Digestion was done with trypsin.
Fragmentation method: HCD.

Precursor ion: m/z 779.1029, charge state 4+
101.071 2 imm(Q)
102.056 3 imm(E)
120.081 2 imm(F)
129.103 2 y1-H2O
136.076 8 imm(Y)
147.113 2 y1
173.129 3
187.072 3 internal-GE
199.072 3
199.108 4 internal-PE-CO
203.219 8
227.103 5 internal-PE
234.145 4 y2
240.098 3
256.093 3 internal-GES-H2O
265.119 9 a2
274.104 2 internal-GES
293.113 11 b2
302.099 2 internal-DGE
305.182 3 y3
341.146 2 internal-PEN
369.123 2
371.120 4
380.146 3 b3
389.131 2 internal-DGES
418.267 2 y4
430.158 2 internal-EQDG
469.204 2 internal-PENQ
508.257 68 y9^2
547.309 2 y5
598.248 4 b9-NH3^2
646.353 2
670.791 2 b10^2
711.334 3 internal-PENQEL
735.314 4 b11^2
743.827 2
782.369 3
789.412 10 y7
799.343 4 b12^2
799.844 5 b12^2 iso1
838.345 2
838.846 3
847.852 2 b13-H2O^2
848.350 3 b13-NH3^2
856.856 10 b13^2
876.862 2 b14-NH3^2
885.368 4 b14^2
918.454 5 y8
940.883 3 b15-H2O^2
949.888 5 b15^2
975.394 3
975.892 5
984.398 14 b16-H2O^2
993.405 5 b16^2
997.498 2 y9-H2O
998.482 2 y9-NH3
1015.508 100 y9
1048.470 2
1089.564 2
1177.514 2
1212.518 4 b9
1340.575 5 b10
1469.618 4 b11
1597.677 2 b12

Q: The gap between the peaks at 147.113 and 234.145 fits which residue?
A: The match is serine (S): gap 87.032, residue mass 87.032.

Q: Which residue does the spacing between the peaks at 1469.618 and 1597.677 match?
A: The spacing comes out at 128.059. That corresponds to glutamine (Q), residue mass 128.059.

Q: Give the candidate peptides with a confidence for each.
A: YESFC(cam)LHQFQEQDGESIPENQELASK [99%]